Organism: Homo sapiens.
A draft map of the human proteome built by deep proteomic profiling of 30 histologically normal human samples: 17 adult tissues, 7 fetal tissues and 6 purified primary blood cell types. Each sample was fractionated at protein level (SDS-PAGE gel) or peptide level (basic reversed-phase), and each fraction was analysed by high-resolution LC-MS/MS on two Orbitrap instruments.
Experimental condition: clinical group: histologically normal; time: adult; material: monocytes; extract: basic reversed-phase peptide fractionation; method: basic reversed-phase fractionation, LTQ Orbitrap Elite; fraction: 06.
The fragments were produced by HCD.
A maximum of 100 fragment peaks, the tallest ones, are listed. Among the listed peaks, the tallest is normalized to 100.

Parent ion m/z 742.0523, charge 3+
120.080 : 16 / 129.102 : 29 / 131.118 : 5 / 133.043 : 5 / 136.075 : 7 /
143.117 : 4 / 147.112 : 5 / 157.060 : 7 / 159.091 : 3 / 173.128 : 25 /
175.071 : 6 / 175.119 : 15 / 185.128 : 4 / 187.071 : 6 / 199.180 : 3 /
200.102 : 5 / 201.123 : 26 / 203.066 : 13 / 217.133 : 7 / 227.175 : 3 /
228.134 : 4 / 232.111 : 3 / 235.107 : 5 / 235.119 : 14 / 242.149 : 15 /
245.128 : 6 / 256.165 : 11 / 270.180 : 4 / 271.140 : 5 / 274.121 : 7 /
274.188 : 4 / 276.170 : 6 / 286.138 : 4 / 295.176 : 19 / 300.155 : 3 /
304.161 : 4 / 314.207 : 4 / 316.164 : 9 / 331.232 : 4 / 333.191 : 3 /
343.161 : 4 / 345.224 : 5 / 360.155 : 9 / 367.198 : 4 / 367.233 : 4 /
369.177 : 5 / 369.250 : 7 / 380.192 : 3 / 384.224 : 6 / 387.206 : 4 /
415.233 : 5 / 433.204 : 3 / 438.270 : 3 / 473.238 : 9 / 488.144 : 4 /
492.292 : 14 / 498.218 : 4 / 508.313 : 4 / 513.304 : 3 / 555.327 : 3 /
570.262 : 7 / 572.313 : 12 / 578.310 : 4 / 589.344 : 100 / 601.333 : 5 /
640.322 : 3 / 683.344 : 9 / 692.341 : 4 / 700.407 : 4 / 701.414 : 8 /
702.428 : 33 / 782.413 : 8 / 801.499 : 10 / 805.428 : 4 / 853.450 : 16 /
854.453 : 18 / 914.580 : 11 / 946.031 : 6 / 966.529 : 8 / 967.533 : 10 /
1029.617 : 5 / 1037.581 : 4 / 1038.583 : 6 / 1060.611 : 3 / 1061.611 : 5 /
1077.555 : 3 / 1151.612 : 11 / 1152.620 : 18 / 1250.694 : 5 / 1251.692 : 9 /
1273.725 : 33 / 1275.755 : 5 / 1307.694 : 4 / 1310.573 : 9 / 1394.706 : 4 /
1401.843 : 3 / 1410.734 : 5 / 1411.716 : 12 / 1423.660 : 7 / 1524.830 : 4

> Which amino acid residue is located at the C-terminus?
R, that is, arginine.

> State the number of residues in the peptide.
20 amino acid residues.

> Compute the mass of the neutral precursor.
With 1.00728 as the proton mass, (m/z − 1.00728) × 3 = 2223.135 Da.

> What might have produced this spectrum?
SDMN(deam)GLGFKPFDLVIPFAVR - 99%

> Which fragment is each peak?
immonium F at 120.080, a2 at 175.071, y1 at 175.119, b2 at 203.066, int(GLG) at 228.134, y2 at 274.188, int(N(deam)GL) at 286.138, y5++ at 295.176, int(PFA) at 316.164, int(GFK) at 333.191, int(N(deam)GLG) at 343.161, y3 at 345.224, int(PFD) at 360.155, int(PFAV) at 415.233, int(PFDL) at 473.238, b5-H2O at 488.144, y4 at 492.292, y5-NH3 at 572.313, y5 at 589.344, y12++ at 701.414, y6 at 702.428, y7 at 801.499, y8 at 914.580, y17++ at 946.031, y9 at 1029.617, y11 at 1273.725, b12 at 1310.573, b13 at 1423.660

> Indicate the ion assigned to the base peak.
For m/z 589.344, the assignment is y5: the last 5 residues (PFAVR), charge 1+.